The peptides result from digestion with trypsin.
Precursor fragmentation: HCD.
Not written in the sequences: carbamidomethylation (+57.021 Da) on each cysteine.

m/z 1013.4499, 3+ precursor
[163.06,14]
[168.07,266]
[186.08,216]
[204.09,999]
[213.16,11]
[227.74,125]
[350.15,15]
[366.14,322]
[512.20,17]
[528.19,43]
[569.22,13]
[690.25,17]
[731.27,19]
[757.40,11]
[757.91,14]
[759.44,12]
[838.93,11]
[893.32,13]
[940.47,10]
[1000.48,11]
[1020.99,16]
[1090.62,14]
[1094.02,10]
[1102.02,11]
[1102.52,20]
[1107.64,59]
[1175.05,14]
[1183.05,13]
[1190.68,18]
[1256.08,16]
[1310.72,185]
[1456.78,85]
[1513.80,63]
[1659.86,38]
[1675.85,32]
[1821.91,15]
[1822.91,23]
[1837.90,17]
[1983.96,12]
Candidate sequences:
1. VLTLAN[Glycan:HexNAc4Hex6Fuc1]FTTK, 90%
Calculated mass: 3037.3259 Da
Error: +0.6 ppm
Share of listed intensity explained: 85%
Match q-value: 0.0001
Interpreted peaks:
213.16,b2
759.44,b7
168.07,HexNAc-2H2O
186.08,HexNAc-H2O
204.09,HexNAc
366.14,HexHexNAc
512.20,HexHexNAcFuc
528.19,Hex2HexNAc
757.40,Y2++
1000.48,Y5++
1107.64,Y0
1310.72,Y1
1456.78,Y1+Fuc
1513.80,Y2
1659.86,Y2+Fuc
1675.85,Y3
1837.90,Y4
757.91,Y2++ iso1